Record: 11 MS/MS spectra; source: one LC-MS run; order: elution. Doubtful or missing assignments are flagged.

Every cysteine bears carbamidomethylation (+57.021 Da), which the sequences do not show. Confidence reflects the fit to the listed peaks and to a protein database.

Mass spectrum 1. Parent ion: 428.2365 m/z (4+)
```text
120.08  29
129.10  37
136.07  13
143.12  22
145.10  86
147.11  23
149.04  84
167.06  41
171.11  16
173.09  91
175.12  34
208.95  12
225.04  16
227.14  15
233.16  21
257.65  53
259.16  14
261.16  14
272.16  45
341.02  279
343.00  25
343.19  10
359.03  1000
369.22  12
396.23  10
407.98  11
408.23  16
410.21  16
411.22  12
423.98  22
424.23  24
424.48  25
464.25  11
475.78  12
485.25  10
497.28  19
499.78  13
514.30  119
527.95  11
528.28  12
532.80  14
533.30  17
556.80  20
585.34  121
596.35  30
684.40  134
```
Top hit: KKPPM(+15.99)NSMR(+28.03)GGLPPR
Confidence in the match: 35%
Close rivals: none
Precursor neutral mass: 1708.917 Da
Ions assigned: 175.12 (y1); 369.22 (y3); 596.35 (y6); 499.78 (y9++); 556.80 (y10++); 485.25 (y13+++); 527.95 (y14+++); 129.10 (b2++); 410.21 (b11+++); 423.98 (precursor-NH3++++); 424.23 (precursor-NH3++++ M+1); 424.48 (precursor-NH3++++ M+2)

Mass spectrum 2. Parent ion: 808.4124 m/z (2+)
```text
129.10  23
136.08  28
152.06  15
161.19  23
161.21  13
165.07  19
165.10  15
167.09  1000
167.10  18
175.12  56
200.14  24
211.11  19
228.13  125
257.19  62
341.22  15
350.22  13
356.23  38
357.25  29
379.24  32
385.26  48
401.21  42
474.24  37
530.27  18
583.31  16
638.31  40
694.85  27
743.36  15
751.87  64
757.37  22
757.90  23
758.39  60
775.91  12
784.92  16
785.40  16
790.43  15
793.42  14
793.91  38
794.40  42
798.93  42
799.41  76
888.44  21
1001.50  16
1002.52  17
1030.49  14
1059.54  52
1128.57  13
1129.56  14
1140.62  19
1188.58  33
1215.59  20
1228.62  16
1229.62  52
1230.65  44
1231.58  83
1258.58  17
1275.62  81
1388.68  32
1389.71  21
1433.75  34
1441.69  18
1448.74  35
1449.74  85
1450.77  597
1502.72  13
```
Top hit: INISEGNCPERIIT
Confidence in the match: 90%
Close rivals: none
Bond coverage: 7 of 13; Precursor neutral mass: 1614.810 Da
Ions assigned: 888.44 (y7); 1002.52 (y8); 1059.54 (y9); 530.27 (y9++); 1188.58 (y10); 1275.62 (y11); 638.31 (y11++); 1388.68 (y12); 694.85 (y12++); 1502.72 (y13); 751.87 (y13++); 228.13 (b2); 341.22 (b3); 1258.58 (y11-NH3); 743.36 (y13-NH3++); 211.11 (b2-NH3); 200.14 (a2); 799.41 (precursor-H2O++)

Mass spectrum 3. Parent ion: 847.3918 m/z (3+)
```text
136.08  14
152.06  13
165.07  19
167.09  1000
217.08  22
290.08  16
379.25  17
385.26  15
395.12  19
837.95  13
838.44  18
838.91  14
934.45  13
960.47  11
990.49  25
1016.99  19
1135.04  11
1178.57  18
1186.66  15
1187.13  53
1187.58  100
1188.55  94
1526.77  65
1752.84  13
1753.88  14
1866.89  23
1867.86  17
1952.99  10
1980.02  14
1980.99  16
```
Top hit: YSGSYNDYLRAAQM(+15.99)HSGYQRR via the M+1 peak
Confidence in the match: 60%
Close rivals: none
Precursor neutral mass: 2539.154 Da (M+1 peak)
Ions assigned: 1178.57 (y9); 1752.84 (y14); 934.45 (y15++); 1188.55 (y20++); 136.08 (imm. Y)

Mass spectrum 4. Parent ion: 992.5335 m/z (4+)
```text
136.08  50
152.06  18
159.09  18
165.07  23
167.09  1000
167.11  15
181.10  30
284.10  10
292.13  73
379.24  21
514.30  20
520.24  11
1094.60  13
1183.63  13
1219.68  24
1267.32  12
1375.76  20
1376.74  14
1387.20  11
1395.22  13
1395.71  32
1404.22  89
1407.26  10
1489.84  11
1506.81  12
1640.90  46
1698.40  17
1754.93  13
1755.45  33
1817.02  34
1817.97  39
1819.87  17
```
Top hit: FGIAAKYQLDPTASISAKVNN(+0.98)SSLIGVGYTQTLRPGVK via the M+1 peak
Confidence in the match: 25%
Close rivals: FGIAAKYQLDPTASISAKVN(+0.98)NSSLIGVGYTQTLRPGVK via the M+1 peak (25%); FGIAAKYQLDPTASISAKVNNSSLIGVGYTQTLRPGVK via the M+2 peak (5%)
Deamidation and a 13C precursor both add about 1 Da.
Precursor neutral mass: 3966.105 Da (M+1 peak)
Ions assigned (first sequence): 1219.68 (y11); 1375.76 (y13); 1376.74 (b13); 136.08 (imm. Y)

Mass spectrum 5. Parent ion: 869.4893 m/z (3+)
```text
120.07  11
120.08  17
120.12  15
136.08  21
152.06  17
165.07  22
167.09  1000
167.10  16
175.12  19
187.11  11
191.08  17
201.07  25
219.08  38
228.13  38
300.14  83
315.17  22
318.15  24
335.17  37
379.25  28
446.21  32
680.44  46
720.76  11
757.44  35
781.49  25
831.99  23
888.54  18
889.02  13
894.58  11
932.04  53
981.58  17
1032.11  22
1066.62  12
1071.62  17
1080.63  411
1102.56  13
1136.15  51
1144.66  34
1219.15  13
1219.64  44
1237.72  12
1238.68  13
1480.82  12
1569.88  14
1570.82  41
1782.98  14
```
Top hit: TLCVHLGLLLGVGGQMQELRRVR via the M+1 peak
Confidence in the match: 55%
Close rivals: none
Precursor neutral mass: 2605.446 Da (M+1 peak)
Ions assigned: 175.12 (y1); 1066.62 (y19++)

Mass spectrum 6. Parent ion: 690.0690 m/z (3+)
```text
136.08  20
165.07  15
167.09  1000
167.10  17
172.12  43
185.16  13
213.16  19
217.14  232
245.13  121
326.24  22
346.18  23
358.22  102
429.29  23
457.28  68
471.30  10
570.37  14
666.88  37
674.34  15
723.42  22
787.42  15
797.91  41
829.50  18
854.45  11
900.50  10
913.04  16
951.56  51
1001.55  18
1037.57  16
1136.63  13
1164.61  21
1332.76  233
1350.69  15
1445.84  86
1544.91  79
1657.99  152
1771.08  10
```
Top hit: no confident match
Precursor neutral mass: 2067.185 Da

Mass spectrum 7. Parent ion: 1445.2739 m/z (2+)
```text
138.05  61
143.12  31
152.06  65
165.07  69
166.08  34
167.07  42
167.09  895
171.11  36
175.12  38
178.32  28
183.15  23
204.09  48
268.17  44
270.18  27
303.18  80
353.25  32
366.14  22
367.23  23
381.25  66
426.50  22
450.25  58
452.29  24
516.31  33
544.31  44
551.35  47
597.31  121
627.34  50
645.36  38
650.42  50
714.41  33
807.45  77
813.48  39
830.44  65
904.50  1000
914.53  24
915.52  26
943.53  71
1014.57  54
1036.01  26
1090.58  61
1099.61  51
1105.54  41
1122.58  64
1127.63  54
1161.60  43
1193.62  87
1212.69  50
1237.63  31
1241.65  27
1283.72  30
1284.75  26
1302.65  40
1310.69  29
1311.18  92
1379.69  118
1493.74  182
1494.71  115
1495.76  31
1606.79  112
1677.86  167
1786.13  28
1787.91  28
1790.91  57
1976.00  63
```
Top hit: AVVPLGLYTGQLALNWAW(+31.99)PPIFFGAR
Confidence in the match: 80%
Close rivals: AVVPLGLYTGQLALNW(+31.99)AWPPIFFGAR (10%)
Same sequence; the site is what is uncertain.
From protein: Translocator protein (TSPO, P30536); Precursor neutral mass: 2888.533 Da
Ions assigned (first sequence): 175.12 (y1); 303.18 (y3); 450.25 (y4); 597.31 (y5); 807.45 (y7); 904.50 (y8); 1122.58 (y9); 1193.62 (y10); 1379.69 (y11); 1493.74 (y12); 1606.79 (y13); 1677.86 (y14); 1790.91 (y15); 1976.00 (y17); 1310.69 (y23++); 171.11 (b2); 270.18 (b3); 367.23 (b4); 650.42 (b7); 813.48 (b8); 914.53 (b9); 1099.61 (b11); 1212.69 (b12); 1283.72 (b13); 1105.54 (y9-NH3); 143.12 (a2); 268.17 (int. PLG); 381.25 (int. PLGL); 544.31 (int. PLGLY); 645.36 (int. PLGLYT)

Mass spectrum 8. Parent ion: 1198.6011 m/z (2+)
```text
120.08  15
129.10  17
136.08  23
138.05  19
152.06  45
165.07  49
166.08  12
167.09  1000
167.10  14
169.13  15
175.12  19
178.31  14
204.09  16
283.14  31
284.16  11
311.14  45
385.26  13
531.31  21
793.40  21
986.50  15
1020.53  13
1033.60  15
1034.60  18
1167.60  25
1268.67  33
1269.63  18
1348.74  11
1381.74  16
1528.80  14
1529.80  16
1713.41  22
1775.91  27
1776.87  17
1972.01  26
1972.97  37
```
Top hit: YFIPVSCFLTFNIFDWLGR via the M+1 peak
Confidence in the match: 99%
Close rivals: none
Bond coverage: 10 of 18; From protein: Equilibrative nucleoside transporter 1 (SLC29A1, Q99808); Precursor neutral mass: 2395.188 Da (M+1 peak)
Ions assigned: 175.12 (y1); 531.31 (y4); 793.40 (y6); 1020.53 (y8); 1167.60 (y9); 1268.67 (y10); 1381.74 (y11); 1528.80 (y12); 1972.01 (y16); 986.50 (y16++); 311.14 (b2); 283.14 (a2); 120.08 (imm. F); 136.08 (imm. Y); 1529.80 (y12 M+1)

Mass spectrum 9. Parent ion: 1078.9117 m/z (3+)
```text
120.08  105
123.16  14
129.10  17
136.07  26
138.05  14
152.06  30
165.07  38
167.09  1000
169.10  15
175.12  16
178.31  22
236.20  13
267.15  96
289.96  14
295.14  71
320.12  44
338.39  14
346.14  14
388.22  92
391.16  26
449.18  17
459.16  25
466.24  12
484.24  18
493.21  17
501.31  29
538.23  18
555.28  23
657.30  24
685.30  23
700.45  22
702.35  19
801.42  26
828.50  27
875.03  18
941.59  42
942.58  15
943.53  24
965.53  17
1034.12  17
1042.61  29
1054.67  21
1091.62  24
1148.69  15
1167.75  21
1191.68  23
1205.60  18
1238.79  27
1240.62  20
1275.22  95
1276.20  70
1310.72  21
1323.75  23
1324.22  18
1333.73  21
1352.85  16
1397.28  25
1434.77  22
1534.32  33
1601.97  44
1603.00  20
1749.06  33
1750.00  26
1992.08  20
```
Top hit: FFFGDAPASLDAFVFSYLALLLQAKLPSGK via the M+1 peak
Confidence in the match: 90%
Close rivals: none
Bond coverage: 13 of 29; From protein: Metaxin-1 (MTX1, Q13505); Precursor neutral mass: 3233.713 Da (M+1 peak)
Ions assigned: 388.22 (y4); 501.31 (y5); 700.45 (y7); 828.50 (y8); 941.59 (y9); 1054.67 (y10); 1167.75 (y11); 1238.79 (y12); 1601.97 (y15); 1749.06 (y16); 875.03 (y16++); 1275.22 (y24++); 1310.72 (y25++); 295.14 (b2); 685.30 (b6); 129.10 (y1-H2O); 267.15 (a2); 657.30 (a6); 320.12 (int. FGD); 391.16 (int. FGDA); 555.28 (int. PASLDA); 120.08 (imm. F); 136.07 (imm. Y)

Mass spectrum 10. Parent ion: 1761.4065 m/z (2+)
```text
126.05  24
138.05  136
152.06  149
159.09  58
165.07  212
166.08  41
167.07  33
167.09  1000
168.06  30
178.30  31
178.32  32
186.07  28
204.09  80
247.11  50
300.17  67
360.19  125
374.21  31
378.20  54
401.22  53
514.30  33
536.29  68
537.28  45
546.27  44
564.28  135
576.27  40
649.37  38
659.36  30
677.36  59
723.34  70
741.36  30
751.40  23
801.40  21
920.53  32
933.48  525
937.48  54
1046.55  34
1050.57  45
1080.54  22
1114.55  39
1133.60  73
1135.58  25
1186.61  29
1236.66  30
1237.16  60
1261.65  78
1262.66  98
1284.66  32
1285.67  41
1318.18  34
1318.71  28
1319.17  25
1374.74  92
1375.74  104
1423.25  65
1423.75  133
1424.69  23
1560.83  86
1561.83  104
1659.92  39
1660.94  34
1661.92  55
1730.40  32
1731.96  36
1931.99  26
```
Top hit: no confident match
Precursor neutral mass: 3520.798 Da

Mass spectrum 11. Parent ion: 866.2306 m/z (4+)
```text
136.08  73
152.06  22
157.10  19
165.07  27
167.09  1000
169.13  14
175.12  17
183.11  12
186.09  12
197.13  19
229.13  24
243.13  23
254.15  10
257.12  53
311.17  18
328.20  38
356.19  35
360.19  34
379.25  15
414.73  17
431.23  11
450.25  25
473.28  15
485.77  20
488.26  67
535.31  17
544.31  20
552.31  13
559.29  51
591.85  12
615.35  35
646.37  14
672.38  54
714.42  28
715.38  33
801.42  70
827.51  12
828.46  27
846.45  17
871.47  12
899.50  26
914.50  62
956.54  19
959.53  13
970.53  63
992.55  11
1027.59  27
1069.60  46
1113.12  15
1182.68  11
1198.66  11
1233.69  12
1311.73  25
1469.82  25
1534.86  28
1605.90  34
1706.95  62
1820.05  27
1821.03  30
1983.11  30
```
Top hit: SFAAFLASRLIGGISKGN(+0.98)VSLSTAIVADLGSPLAR via the M+1 peak
Confidence in the match: 50%
Close rivals: SFAAFLASRLIGGISKGNVSLSTAIVADLGSPLAR via the M+2 peak (10%)
Deamidation and a 13C precursor both add about 1 Da.
Precursor neutral mass: 3460.893 Da (M+1 peak)
Ions assigned (first sequence): 175.12 (y1); 828.46 (y8); 414.73 (y8++); 899.50 (y9); 450.25 (y9++); 1182.68 (y12); 591.85 (y12++); 646.37 (b13++); 229.13 (y2-NH3)

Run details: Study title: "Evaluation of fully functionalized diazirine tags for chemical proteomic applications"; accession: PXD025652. Sample origin: Homo sapiens. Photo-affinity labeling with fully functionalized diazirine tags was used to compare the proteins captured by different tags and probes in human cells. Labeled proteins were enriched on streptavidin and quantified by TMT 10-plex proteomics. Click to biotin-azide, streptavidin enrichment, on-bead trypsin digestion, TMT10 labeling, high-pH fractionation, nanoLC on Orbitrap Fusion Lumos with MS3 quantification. Proteins were proteolysed with trypsin. The peptide ions were fragmented by HCD; the mass spectrometer was Orbitrap Fusion Lumos.